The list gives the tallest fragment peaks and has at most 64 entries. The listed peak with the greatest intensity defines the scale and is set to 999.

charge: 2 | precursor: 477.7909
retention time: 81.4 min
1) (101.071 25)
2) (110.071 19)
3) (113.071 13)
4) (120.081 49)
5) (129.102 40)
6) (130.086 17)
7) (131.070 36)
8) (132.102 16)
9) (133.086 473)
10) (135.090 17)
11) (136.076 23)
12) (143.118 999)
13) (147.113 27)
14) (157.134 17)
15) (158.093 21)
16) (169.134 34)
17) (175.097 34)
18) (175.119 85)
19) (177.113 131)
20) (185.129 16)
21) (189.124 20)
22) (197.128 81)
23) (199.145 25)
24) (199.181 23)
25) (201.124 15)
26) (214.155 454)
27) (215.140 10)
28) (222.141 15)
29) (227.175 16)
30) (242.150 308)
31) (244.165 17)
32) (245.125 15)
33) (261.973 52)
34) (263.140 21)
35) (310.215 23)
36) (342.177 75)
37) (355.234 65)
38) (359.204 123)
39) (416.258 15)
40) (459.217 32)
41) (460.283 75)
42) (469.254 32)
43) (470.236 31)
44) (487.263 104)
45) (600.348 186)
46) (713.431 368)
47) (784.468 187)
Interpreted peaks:
mz,ion
175.119,y1
359.204,y3
487.263,y4
600.348,y5
713.431,y6
784.468,y7
242.150,b2
355.234,b3
158.093,y1-NH3
245.125,y2-NH3
342.177,y3-NH3
469.254,y4-H2O
470.236,y4-NH3
143.118,a1
214.155,a2
157.134,internal AL-CO
185.129,internal AL
199.181,internal LI-CO
227.175,internal LI
101.071,imm Q
Peptide: [+57.0215]-LALIQPSR - good, 90%
Elemental formula: C42H75N13O12 | Calculated mass: 953.5658 Da | Error: +1.5 ppm | Backbone bonds with an ion: 6 of 7 | Protein: Phosphoserine phosphatase (PSPH, P78330) | Residues: 66-73 | Organism: Homo sapiens | Precursor neutral mass: 953.567 Da | Stretches of unproven order: P6-S7

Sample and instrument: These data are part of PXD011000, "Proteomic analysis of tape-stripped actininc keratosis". This one is from Homo sapiens. Experimental condition: material: skin stratum corneum (tape strip); clinical group: actinic keratosis lesion. The protein sample was treated with trypsin for digestion. How were the spectra acquired? On Q Exactive, using HCD.